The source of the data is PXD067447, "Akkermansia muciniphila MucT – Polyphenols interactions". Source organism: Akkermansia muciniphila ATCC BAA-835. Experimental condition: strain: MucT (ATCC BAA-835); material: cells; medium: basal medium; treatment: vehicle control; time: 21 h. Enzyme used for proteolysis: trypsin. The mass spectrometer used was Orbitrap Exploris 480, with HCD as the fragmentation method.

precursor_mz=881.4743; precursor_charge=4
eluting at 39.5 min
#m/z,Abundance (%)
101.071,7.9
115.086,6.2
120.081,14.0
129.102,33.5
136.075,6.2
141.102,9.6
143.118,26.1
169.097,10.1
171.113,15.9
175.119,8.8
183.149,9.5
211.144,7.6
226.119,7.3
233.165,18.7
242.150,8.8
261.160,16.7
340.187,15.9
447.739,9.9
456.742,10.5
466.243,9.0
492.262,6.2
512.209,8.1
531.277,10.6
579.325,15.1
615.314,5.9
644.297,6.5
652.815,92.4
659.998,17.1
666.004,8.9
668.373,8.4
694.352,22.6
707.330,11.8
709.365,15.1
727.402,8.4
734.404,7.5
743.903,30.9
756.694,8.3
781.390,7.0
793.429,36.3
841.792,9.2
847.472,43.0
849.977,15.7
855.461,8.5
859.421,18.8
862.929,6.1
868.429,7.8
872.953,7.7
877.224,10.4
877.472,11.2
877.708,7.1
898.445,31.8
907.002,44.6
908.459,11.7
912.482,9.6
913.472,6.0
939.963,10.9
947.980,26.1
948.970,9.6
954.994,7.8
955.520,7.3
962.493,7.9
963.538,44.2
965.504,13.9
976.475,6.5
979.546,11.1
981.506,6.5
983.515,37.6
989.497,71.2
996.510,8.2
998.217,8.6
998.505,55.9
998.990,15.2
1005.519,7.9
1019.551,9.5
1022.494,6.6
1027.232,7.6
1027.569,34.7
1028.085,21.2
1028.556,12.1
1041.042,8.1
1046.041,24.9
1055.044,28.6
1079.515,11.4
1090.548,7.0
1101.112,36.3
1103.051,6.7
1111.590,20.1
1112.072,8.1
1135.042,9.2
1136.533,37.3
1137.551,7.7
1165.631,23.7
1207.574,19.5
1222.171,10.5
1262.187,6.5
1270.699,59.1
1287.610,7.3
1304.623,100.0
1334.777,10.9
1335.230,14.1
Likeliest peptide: ESVKSPVQGAPLEFQLNLVPVRDALKSAAESSR
Conf.: 90%
Formula: C154H256N44O50 | Calculated mass: 3521.8842 Da | Error: -4.6 ppm | Matched intensity: 37% | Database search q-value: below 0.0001 | Protein: Uncharacterized protein (Amuc_0513, B2UNY1) | Residues: 659-691
Peak annotations:
y(1)	175.12
y(7)	707.33
y(10)	1019.55
y(14)++	743.90
y(15)++	793.43
y(16)++	849.98
y(17)++	907.00
y(18)++	963.54
y(19)++	1027.57
y(20)++	1101.11
y(20)+++	734.40
y(21)++	1165.63
y(22)++	1222.17
y(23)++	1270.70
y(23)+++	847.47
y(28)+++	998.22
y(29)+++	1027.23
b(5)	531.28
b(7)	727.40
b(8)	855.46
b(9)	912.48
b(9)++	456.74
b(10)	983.52
b(10)++	492.26
y(9)-NH3++	466.24
y(23)-NH3++	1262.19
b(9)-H2O++	447.74
b(10)-H2O	965.50
a(10)	955.52
parent-NH3++++	877.22
int. GAP	226.12
int. PLE	340.19
int. PLEFQ	615.31
immonium Q	101.07
immonium F	120.08
parent-NH3++++ 13C	877.47
Further peaks fit a co-eluting peptide: FICSNAGLRQKVEDYAVTILPAGGNDVDLYQR (4+, m/z 882.20): b(2) 261.16, y(4) 579.33, y(5) 694.35, b(9) 962.49, y(8) 1022.49, y(9) 1079.52, b(10) 1090.55, y(10) 1136.53, y(11) 1207.57, y(12) 1304.62